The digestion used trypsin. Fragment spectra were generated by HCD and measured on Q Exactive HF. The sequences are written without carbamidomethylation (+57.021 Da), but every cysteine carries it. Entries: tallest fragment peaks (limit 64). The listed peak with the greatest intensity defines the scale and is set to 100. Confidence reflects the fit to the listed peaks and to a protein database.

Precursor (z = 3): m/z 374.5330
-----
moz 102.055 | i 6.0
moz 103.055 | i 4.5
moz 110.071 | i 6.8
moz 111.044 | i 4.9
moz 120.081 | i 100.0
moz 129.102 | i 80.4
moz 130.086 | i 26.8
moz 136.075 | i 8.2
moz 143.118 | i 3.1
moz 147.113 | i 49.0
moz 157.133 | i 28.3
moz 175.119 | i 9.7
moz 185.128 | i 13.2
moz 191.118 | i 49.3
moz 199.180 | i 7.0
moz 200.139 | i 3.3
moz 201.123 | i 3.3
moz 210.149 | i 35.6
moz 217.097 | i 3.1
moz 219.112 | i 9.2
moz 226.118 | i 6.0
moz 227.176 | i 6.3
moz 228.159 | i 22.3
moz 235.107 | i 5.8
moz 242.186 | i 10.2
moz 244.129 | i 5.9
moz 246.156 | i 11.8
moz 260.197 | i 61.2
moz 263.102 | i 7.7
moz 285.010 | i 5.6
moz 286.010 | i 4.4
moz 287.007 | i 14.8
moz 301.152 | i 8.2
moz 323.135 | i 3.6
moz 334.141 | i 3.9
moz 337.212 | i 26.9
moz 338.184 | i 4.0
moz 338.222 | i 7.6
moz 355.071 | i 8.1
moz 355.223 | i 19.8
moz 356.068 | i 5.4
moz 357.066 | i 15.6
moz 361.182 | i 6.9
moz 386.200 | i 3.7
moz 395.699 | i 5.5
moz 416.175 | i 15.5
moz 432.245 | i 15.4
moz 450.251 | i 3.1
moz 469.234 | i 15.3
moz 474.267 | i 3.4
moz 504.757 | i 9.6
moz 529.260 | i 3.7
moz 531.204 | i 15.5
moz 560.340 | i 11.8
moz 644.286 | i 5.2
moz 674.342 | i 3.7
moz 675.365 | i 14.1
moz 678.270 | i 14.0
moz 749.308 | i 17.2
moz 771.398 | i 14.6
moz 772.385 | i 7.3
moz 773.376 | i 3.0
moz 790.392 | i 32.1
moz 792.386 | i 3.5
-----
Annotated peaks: 147.113 = y1+ +K, 260.197 = y2+ +L, 432.245 = y4+ +GD, 560.340 = y5+ +K, 675.365 = y6+ +D, 338.184 = y6++, 790.392 = y7+ +D, 395.699 = y7++, 469.234 = y8++ +F, 504.757 = y9++ +A, 185.128 = b2+ +IA, 129.102 = y1-H2O+, 130.086 = y1-NH3+, 242.186 = y2-H2O+, 772.385 = y7-H2O+, 157.133 = a2+, 191.118 = AF-CO internal, 219.112 = AF internal, 235.107 = FD-CO internal, 244.129 = DK internal, 263.102 = FD internal, 301.152 = DKG internal, 334.141 = AFD internal, 416.175 = DDKG internal, 120.081 = F immonium
Candidate peptides:
#1 IAFDDKGDLK, almost certain, 99%
Modified residues: none
Precursor error: +0.7 ppm
Intensity explained: 63%
Cleavages seen: 8 of 9
Neutral mass: 1120.577 Da
Specificity: one end was not made by the enzyme